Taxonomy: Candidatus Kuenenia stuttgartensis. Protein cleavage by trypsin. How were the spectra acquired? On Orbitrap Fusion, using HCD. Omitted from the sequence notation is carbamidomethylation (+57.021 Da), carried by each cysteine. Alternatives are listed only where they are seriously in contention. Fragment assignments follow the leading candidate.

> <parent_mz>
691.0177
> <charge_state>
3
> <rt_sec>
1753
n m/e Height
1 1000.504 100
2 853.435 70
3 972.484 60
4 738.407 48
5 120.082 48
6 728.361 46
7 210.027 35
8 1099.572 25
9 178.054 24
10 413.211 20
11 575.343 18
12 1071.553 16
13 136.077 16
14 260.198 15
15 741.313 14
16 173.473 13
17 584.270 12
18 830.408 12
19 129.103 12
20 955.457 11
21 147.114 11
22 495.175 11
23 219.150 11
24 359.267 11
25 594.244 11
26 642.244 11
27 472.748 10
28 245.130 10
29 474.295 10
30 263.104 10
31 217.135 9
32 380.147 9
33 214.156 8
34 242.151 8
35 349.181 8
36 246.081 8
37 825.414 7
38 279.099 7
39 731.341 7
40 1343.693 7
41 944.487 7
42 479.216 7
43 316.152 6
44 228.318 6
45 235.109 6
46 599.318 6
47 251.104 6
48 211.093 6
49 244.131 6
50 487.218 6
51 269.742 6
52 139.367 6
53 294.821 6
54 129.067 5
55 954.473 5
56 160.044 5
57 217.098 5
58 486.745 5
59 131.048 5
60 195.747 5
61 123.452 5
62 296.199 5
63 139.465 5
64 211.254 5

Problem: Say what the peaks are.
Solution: 147.11 y1 +K, 260.20 y2 +I, 359.27 y3 +V, 474.30 y4 +D, 575.34 y5 +T, 738.41 y6 +Y, 853.44 y7 +D, 1000.50 y8 +F, 1099.57 y9 +V, 1343.69 y11 +PF, 129.07 b2 +GA, 242.15 b3 +I, 599.32 b6 +DKN, 728.36 b7 +E, 825.41 b8 +P, 413.21 b8++, 972.48 b9 +F, 486.75 b9++, 1071.55 b10 +V, 129.10 y1-H2O, 954.47 b9-H2O, 955.46 b9-NH3, 214.16 a3, 944.49 a9, 217.14 PF-CO internal, 235.11 FD-CO internal, 244.13 DK internal, 245.13 PF internal, 251.10 DY-CO internal, 263.10 FD internal, 279.10 DY internal, 316.15 TDV internal, 380.15 DYT internal, 479.22 YTDV internal, 487.22 DKNE internal, 495.18 DYTD internal, 120.08 Imm-F, 136.08 Imm-Y

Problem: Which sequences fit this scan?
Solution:
* GAIDKNEPFVFDYTDVIK (confidence 0.99)